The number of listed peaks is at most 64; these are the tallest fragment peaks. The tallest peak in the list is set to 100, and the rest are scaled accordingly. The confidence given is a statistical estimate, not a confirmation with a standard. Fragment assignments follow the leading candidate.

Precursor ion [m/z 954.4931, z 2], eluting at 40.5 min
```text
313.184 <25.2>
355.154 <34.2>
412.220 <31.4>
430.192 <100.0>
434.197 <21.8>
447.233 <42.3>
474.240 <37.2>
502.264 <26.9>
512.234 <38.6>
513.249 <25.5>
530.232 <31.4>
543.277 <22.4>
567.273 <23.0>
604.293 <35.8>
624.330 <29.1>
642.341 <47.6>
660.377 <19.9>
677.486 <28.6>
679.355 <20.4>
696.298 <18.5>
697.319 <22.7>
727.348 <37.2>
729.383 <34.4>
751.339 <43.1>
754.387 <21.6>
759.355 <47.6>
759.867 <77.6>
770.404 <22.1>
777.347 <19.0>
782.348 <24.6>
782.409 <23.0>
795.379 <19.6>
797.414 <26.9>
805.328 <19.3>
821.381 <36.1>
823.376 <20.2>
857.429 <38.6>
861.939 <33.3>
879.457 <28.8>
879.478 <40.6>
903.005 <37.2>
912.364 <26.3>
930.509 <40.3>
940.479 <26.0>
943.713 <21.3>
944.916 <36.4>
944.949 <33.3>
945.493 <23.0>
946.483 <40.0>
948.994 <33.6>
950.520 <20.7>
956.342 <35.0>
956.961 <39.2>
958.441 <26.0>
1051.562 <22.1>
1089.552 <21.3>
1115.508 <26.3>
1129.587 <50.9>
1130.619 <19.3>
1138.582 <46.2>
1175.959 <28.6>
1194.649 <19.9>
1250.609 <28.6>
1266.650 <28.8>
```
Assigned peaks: 679.355 = y(7)+, 879.478 = y(9)+ +VT, 950.520 = y(10)+ +A, 1051.562 = y(11)+ +T, 1138.582 = y(12)+ +S, 1266.650 = y(13)+ +Q, 430.192 = b(4)+, 642.341 = b(6)+ +VI, 770.404 = b(7)+ +Q, 857.429 = b(8)+ +S, 512.234 = b(5)-NH3+, 624.330 = b(6)-H2O+, 940.479 = b(9)-H2O+, 945.493 = precursor-H2O++
Leading candidate: VSENVIQSTAVTTVSSGTK, 90%
Calculated mass: 1906.9848 Da; Precursor mass error: -6.9 ppm; Share of listed intensity explained: 25%; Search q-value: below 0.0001; Protein: Aminoacyl tRNA synthase complex-interacting multifunctional protein 1 (AIMP1, Q12904); Residues: 92-110; Measured neutral mass: 1906.972 Da; Termini: one end was not made by the enzyme; Order not shown by the fragments: V1-N4, V5-I6, V11-T12, T13-K19

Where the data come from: Biological source: Homo sapiens. Digestion enzyme: trypsin. Mass spectrometer: autoflex.